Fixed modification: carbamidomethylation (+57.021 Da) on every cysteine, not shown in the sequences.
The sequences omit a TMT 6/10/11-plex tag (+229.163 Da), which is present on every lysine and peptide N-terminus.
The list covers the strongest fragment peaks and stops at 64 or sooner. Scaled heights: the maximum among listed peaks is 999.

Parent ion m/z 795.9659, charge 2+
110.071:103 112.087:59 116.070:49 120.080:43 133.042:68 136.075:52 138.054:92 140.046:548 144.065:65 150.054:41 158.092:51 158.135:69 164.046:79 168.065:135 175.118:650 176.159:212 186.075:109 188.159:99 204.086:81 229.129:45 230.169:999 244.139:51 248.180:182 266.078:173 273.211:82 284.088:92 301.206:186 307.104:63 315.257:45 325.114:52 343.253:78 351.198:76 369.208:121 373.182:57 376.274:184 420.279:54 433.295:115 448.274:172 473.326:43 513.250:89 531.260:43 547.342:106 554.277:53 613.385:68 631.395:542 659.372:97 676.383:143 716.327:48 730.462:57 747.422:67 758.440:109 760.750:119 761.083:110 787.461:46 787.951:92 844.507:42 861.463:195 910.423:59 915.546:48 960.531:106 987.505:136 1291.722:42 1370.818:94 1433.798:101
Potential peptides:
* AFVEANVPTGK (confidence 0.99)
Matched intensity: 40% | Bond coverage: 9 of 10 | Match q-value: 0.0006
Labelled peaks:
110.071 103 unknown
112.087 59 unknown
116.070 49 unknown
120.080 43 imm(F)
133.042 68 unknown
136.075 52 unknown
138.054 92 unknown
140.046 548 unknown
144.065 65 unknown
150.054 41 unknown
158.092 51 unknown
158.135 69 unknown
164.046 79 unknown
168.065 135 unknown
175.118 650 unknown
176.159 212 unknown
186.075 109 unknown
188.159 99 unknown
204.086 81 unknown
229.129 45 unknown
230.169 999 whole tag
244.139 51 unknown
248.180 182 unknown
266.078 173 unknown
273.211 82 a1
284.088 92 unknown
301.206 186 b1
307.104 63 unknown
315.257 45 unknown
325.114 52 unknown
343.253 78 unknown
351.198 76 unknown
369.208 121 unknown
373.182 57 unknown
376.274 184 y1
420.279 54 a2
433.295 115 y2
448.274 172 b2
473.326 43 unknown
513.250 89 unknown
531.260 43 unknown
547.342 106 b3
554.277 53 unknown
613.385 68 y4-H2O
631.395 542 y4
659.372 97 unknown
676.383 143 b4
716.327 48 unknown
730.462 57 y5
747.422 67 b5
758.440 109 unknown
760.750 119 unknown
761.083 110 unknown
787.461 46 unknown
787.951 92 unknown
844.507 42 y6
861.463 195 b6
910.423 59 unknown
915.546 48 y7
960.531 106 b7
987.505 136 unknown
1291.722 42 unknown
1370.818 94 unknown
1433.798 101 unknown

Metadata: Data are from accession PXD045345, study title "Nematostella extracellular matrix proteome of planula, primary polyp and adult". The sample comes from Nematostella vectensis. Sample conditions: material: decellularized mesoglea (extracellular matrix). Digestion enzyme: trypsin. The instrument used was Q Exactive.